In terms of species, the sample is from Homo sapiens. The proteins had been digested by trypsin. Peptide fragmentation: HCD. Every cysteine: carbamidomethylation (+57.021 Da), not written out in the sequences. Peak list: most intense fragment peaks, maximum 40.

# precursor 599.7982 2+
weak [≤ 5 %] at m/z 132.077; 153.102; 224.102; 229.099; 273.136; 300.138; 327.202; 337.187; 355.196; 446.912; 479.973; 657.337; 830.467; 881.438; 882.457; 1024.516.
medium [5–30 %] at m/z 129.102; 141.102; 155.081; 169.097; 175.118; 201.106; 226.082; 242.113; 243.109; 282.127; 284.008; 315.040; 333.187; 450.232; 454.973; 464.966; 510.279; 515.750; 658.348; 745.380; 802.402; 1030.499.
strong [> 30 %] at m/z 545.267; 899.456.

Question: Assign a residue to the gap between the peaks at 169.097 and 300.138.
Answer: The two peaks differ by 131.041; this matches methionine (M), residue mass 131.040.

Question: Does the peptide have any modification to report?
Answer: Nope.

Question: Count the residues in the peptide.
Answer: 12 residues long.

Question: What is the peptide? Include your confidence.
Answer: APMPGSLPDSAR
Posterior probability: 99%

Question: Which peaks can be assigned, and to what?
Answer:
141.102  a2
155.081  internal PG
169.097  b2
175.118  y1
201.106  internal PM-CO
224.102  internal PGS-H2O
229.099  internal PM
242.113  internal PGS
282.127  b3-H2O
300.138  b3
333.187  y3
355.196  internal PGSL
450.232  y9 2+
515.750  y10 2+
545.267  y5
658.348  y6
745.380  y7
802.402  y8
881.438  y9-H2O
899.456  y9
1030.499  y10

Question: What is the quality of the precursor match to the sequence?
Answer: The theoretical value, m/z 599.7979, yields a relative error of +0.5 ppm.

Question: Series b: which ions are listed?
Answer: b2 and b3.

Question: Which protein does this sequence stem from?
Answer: KAT8 regulatory NSL complex subunit 1 (KANSL1, Q7Z3B3), residues 709 to 720.

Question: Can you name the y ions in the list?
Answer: y1, y3, y5, y6, y7, y8, y9 and y10.